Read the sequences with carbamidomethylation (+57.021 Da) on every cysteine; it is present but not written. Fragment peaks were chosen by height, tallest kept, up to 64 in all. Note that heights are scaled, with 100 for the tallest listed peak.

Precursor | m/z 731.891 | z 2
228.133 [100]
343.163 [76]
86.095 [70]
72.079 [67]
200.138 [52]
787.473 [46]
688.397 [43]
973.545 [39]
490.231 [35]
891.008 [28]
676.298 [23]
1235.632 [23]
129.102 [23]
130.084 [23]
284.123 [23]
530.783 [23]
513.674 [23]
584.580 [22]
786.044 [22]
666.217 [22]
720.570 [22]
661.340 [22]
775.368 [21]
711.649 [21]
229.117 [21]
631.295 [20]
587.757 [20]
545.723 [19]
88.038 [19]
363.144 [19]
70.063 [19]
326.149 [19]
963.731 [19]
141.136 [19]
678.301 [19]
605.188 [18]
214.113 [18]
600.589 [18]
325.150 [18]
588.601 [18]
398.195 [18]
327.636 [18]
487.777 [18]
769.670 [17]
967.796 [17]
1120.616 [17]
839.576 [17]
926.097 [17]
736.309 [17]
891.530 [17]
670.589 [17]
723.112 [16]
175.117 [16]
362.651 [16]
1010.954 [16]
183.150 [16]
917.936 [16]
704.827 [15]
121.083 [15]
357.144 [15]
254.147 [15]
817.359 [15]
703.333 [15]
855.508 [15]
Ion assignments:
mz,ion
175.117,y1 +R
688.397,y6
787.473,y7 +V
973.545,y8 +W
1120.616,y9 +F
1235.632,y10 +D
228.133,b2 +NL
343.163,b3 +D
490.231,b4 +F
676.298,b5 +W
775.368,b6 +V
325.150,b3-H2O
200.138,a2
229.117,internal LD
72.079,Imm-V
86.095,Imm-L/I
88.038,Imm-D
Candidate: NLDFWVETLGLR, secure
Elemental formula: C68H103N17O19
Share of listed intensity explained: 44%
Bond coverage: 6 of 11
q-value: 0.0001
Taxon: Haloferax mediterranei
Neutral mass: 1461.767 Da
Order taken from the database: N1-L2, E7-L11

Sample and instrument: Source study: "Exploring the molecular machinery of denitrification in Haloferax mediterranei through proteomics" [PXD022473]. The sample originates from Haloferax mediterranei ATCC 33500. Sample details: strain: R-4 (ATCC 33500); material: membrane fraction (detergent micelles); genotype: wild type; treatment: anaerobic with 50 mM nitrate (denitrifying); time: 6 days anaerobic incubation; medium: 20% salt water with 0.5% yeast extract; extract: Triton X-100 solubilised membrane proteins; method: reversed-phase peptide LC, positive ESI QTOF, Auto MS/MS. Protein digestion was performed with trypsin. Ion dissociation was performed by CID.